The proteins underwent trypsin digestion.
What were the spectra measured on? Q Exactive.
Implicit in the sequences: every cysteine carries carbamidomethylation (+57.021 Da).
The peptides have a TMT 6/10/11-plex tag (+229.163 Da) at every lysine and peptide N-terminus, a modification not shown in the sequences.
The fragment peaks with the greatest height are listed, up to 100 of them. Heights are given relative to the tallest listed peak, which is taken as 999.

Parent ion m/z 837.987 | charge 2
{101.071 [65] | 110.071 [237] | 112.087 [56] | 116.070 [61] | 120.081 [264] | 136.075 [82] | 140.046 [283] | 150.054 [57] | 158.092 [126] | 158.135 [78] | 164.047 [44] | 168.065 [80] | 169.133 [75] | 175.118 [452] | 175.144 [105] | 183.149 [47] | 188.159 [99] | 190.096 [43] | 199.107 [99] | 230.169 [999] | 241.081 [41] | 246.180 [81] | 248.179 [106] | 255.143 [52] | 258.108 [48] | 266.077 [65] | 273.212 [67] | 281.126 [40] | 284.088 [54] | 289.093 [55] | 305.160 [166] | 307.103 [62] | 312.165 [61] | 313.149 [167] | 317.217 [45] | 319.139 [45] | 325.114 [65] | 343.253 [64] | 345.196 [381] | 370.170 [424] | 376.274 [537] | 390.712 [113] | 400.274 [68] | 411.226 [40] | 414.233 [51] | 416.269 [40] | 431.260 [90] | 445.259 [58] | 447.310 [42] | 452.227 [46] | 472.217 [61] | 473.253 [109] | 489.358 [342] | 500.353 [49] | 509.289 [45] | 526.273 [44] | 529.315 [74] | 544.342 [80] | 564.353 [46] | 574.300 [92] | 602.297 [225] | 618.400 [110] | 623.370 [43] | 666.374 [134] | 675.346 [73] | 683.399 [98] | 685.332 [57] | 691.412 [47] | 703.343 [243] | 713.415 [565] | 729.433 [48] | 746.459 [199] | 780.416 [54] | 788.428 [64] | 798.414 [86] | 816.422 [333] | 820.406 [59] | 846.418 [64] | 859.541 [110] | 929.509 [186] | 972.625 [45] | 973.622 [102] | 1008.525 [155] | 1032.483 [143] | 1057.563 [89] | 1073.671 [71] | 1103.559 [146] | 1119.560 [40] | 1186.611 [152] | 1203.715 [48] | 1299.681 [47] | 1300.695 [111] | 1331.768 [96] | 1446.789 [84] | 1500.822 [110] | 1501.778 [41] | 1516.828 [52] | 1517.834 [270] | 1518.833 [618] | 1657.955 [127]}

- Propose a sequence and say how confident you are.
  DQETLIQELK
Confidence in the match: almost certain, 99%
Competing matches: -

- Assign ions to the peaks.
  y1: 376.274
y2: 489.358
y3: 618.400
y4: 746.459
y5: 859.541
y6: 972.625
y7: 1073.671
b1: 345.196
b2: 473.253
b3: 602.297
b4: 703.343
b5: 816.422
b6: 929.509
b7: 1057.563
b8: 1186.611
y4-NH3: 729.433
b4-H2O: 685.332
b5-H2O: 798.414
a2: 445.259
a3: 574.300
a4: 675.346
a5: 788.428
imm Q: 101.071
cleaved tag: 230.169

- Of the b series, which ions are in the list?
  b1, b2, b3, b4, b5, b6, b7 and b8.

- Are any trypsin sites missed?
  No, none.